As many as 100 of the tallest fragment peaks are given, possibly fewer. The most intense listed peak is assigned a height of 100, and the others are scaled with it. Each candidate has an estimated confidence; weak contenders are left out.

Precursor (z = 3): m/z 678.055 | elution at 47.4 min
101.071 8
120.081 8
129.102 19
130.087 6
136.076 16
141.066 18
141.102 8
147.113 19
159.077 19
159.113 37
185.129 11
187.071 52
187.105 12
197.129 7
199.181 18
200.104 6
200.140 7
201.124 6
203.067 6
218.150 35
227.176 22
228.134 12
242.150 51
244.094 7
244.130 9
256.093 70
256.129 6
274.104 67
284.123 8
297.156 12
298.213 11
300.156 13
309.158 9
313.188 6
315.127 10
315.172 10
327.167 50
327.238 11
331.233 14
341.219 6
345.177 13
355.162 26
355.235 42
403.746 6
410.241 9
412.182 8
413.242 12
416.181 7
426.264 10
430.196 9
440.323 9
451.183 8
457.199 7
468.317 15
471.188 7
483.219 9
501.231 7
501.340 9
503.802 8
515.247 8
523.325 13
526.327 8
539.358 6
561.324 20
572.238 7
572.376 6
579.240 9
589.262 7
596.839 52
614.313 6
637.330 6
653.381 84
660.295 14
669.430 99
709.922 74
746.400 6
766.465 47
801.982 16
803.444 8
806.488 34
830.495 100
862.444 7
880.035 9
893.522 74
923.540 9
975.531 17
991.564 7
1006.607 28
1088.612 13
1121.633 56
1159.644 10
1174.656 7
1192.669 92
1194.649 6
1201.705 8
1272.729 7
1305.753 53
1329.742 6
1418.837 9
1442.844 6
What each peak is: 147.11 (y1 +K), 218.15 (y2 +A), 331.23 (y3 +I), 501.34 (y5 +GL), 572.38 (y6 +A), 669.43 (y7 +P), 806.49 (y8 +H), 403.75 (y8^2+), 893.52 (y9 +S), 1006.61 (y10 +I), 503.80 (y10^2+), 1121.63 (y11 +D), 561.32 (y11^2+), 1192.67 (y12 +A), 596.84 (y12^2+), 1305.75 (y13 +L), 653.38 (y13^2+), 1418.84 (y14 +L), 709.92 (y14^2+), 766.47 (y15^2+ +L), 801.98 (y16^2+ +A), 830.50 (y17^2+ +G), 880.04 (y18^2+ +V), 923.54 (y19^2+ +S), 187.07 (b2 +AD), 274.10 (b3 +S), 430.20 (b5 +VG), 501.23 (b6 +A), 614.31 (b7 +L), 129.10 (y1-H2O), 130.09 (y1-NH3), 200.14 (y2-H2O), 201.12 (y2-NH3), 1174.66 (y12-H2O), 256.09 (b3-H2O), 355.16 (b4-H2O), 412.18 (b5-H2O), 483.22 (b6-H2O), 159.08 (a2), 185.13 (int AL), 199.18 (int LL-CO), 203.07 (int DS), 227.18 (int LL), 228.13 (int VGA), 242.15 (int GAL), 244.13 (int SVG), 298.21 (int ALL), 300.16 (int LAD), 341.22 (int VGAL), 355.24 (int GALL), 413.24 (int LLAD), 523.33 (int PAGLIA)
ID: ADSVGALLLADISHPAGLIAK
Assignment confidence: 99%
Formula: C91H154N24O28 | Matched intensity: 75% | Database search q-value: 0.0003 | Protein: Serine hydroxymethyltransferase (glyA, F0R9X8) | Position in protein: 183-203 | Neutral mass: 2031.143 Da | Termini: one end was not made by the enzyme | Residues whose order the peaks leave open: A1-D2, G17-L18

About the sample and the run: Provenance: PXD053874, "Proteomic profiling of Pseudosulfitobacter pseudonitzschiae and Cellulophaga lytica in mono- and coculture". The study covers Cellulophaga lytica and Pseudosulfitobacter pseudonitzschiae. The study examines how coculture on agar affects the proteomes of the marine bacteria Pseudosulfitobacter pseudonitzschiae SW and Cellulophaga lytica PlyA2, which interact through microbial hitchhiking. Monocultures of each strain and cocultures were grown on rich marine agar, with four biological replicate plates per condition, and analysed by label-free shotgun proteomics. The sample: material: cells from agar colonies; medium: RMAR agar (1.2% agar). Enzyme: trypsin. Acquisition: HCD on Orbitrap Exploris 480.